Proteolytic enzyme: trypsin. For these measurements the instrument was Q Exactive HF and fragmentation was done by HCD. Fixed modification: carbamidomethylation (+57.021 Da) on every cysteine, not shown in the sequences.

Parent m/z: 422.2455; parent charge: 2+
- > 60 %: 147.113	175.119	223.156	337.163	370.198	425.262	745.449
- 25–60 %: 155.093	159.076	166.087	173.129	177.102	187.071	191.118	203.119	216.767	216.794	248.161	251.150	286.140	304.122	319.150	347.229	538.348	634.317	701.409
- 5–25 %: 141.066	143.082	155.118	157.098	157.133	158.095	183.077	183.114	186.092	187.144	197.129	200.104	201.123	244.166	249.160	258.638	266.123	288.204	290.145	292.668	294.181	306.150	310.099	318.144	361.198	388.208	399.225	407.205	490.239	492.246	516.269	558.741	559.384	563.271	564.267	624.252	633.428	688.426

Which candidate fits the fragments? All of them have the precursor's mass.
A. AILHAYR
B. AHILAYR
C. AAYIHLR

Answer: C

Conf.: 0.98
Interpreted peaks:
- 143.082: b2+
- 158.095: y1-NH3+
- 175.119: y1+
- 288.204: y2+
- 425.262: y3+
- 538.348: y4+
- 701.409: y5+